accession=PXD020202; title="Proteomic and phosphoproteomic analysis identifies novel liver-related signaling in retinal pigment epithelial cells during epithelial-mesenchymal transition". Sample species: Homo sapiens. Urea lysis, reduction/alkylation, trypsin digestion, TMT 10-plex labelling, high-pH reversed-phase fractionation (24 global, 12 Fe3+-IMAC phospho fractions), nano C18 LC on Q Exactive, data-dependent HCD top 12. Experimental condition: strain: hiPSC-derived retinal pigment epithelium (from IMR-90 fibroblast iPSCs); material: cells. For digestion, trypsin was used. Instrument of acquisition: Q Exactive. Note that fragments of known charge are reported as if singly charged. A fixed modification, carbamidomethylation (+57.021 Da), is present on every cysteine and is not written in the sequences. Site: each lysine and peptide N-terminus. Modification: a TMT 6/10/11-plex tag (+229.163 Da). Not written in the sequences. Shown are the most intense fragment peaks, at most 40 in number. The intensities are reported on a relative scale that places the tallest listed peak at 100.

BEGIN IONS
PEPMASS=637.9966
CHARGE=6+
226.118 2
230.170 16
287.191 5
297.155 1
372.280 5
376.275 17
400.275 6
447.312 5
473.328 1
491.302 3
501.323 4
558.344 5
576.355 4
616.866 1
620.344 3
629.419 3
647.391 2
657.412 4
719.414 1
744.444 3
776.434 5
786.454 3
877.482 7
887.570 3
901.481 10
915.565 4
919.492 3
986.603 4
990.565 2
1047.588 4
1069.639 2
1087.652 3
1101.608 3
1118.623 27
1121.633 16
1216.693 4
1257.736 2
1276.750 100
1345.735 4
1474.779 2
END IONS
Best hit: KAEGAATEEEGT[Phospho]PKESEPQAAAEPAEAK
Reliability: 0.65
Runners-up: KAEGAATEEEGTPKES[Phospho]EPQAAAEPAEAK [0.25]
Observed mass: 3821.936 Da
Assigned peaks (top candidate):
230.170 → tag ion
376.275 → y1
447.312 → y2
558.344 → y3-H2O
576.355 → y3
647.391 → y4
744.444 → y5
887.570 → a5
915.565 → b5
986.603 → b6
1069.639 → b7-H2O
1087.652 → b7
1216.693 → b8
1345.735 → b9
1474.779 → b10